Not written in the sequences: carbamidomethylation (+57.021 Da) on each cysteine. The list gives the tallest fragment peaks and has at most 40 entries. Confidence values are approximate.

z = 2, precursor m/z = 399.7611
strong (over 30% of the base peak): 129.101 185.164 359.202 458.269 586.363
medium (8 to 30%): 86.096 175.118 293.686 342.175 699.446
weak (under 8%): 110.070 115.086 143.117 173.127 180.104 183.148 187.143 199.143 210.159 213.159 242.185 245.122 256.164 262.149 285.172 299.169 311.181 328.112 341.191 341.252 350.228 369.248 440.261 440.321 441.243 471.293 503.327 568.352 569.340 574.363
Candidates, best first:
* VIKVPSR	0.99
Mods: none | Formula: C36H67N11O9 | Calculated mass: 797.5123 Da | Bonds covered: 6 of 6 | From protein: Sulfite reductase (Ferredoxin) (Fjoh_1504, A5FJT6) | Protein's organism: Flavobacterium johnsoniae | Neutral mass: 797.508 Da
Peak labels: {"y5+": 586.363, "y3+": 359.202, "a2+": 185.164, "y4+": 458.269, "imm. L/I": 86.096, "y1+": 175.118, "y3-NH3+": 342.175, "y6+": 699.446, "y5++": 293.686, "b2+": 213.159, "int(IK)": 242.185, "y6++": 350.228, "y5-NH3++": 285.172, "y5-NH3+": 569.340, "b4+": 440.321, "y5-H2O+": 568.352, "b3+": 341.252, "y3-H2O+": 341.191, "y4-NH3+": 441.243, "y2-NH3+": 245.122, "y2+": 262.149, "y4-H2O+": 440.261}

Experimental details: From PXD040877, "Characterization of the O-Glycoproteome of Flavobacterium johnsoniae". The sample derives from Flavobacterium johnsoniae UW101. Sample conditions: strain: UW101; material: soluble fraction; extract: SDS-PAGE gel bands, trypsin digest. Proteins were subjected to digestion with trypsin. The instrument was Orbitrap Fusion Lumos.